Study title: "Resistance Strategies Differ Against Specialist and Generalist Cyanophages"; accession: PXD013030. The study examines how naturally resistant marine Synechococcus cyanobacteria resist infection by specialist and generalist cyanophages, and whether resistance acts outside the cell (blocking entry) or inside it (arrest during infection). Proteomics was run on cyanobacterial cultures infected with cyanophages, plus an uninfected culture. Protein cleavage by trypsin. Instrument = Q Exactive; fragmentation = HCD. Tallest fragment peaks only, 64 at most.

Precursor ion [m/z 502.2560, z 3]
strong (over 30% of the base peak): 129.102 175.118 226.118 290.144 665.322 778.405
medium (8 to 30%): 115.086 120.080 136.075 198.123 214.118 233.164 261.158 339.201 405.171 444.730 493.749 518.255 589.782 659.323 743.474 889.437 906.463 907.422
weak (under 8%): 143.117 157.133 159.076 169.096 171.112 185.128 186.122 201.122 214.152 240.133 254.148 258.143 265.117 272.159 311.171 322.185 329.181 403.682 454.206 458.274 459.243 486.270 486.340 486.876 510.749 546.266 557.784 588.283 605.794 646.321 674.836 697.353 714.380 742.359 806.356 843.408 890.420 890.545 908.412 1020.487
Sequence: (cam)-VGLSALTM(ox)AEHFR
Conf.: 80%
Observed mass: 1503.746 Da
Ion assignments: 120.080 is F immonium, 129.102 is a1, 175.118 is y1, 186.122 is a2, 214.118 is b2, 240.133 is GLS-H2O internal, 254.148 is LSA-H2O internal, 258.143 is GLS internal, 272.159 is LSA internal, 322.185 is y2, 329.181 is GLSA internal, 403.682 is y6++, 454.206 is y7++, 459.243 is y3, 510.749 is y8++, 546.266 is y9++, 557.784 is y10-CH4SO++, 588.283 is y4, 589.782 is y10++, 646.321 is y11++, 659.323 is y5, 674.836 is y12++, 742.359 is y6-CH4SO, 806.356 is y6, 843.408 is y7-CH4SO, 1020.487 is y8